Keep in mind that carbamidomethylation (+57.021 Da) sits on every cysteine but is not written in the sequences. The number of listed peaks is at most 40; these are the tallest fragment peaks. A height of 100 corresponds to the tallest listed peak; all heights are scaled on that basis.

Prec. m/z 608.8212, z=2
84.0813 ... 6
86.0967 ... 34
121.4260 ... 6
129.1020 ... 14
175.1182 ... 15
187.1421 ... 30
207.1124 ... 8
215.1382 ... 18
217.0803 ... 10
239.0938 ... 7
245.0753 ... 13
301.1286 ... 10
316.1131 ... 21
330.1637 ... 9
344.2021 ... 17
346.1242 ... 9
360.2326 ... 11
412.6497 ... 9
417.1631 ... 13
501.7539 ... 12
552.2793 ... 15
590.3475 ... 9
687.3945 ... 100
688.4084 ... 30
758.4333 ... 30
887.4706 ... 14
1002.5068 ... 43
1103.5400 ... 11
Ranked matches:
1. LTDEAPMVGKR (99%)
Modifications: none
Explained intensity: 84%
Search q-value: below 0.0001
Taxon: Bacillus atrophaeus
Assigned peaks: 84.0813 immonium K-NH3 | 86.0967 immonium L/I | 175.1182 y1 | 187.1421 a2 | 215.1382 b2 | 217.0803 internal-TD | 245.0753 internal-DE | 316.1131 internal-DEA | 330.1637 b3 | 344.2021 y6++ | 346.1242 internal-TDE | 360.2326 y3 | 417.1631 internal-TDEA | 501.7539 y9++ | 552.2793 y10++ | 590.3475 y5 | 687.3945 y6 | 758.4333 y7 | 887.4706 y8 | 1002.5068 y9 | 1103.5400 y10

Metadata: Taxon: Bacillus atrophaeus ATCC 9372. Recorded for this sample: strain: ATCC 9372; material: spores; extract: SDS-PAGE single band, trypsin digest. Peptides were generated by digestion with trypsin. MS/MS acquired on Q Exactive HF.